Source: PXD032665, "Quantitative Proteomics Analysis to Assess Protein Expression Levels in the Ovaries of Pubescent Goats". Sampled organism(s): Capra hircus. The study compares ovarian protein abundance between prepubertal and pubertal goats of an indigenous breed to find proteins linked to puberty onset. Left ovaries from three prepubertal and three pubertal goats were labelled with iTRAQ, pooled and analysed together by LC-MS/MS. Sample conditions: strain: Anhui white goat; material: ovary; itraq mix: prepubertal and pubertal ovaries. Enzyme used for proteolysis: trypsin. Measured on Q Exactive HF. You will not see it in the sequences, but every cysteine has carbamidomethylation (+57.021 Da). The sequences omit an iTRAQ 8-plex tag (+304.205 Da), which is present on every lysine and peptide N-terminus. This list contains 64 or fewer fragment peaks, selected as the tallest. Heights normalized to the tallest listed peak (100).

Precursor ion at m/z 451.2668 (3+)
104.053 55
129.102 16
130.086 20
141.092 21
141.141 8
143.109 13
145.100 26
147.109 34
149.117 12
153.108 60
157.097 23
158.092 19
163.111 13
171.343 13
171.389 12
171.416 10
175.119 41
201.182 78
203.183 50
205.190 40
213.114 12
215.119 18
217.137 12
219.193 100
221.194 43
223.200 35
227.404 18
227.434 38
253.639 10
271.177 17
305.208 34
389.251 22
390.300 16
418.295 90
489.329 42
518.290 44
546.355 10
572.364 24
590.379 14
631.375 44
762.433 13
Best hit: LATMLETLR [0.99]
Mods: only the fixed ones; Theoretical neutral mass: 1350.7848 Da; Precursor mass error: -4.6 ppm
Fragment ions:
mz,ion
418.295,b(1)
104.053,Imm-M
518.290,y(4)
631.375,y(5)
489.329,b(2)
175.119,y(1)
572.364,b(3)-H2O
389.251,y(3)
158.092,y(1)-NH3
271.177,y(2)-NH3
390.300,a(1)
590.379,b(3)
762.433,y(6)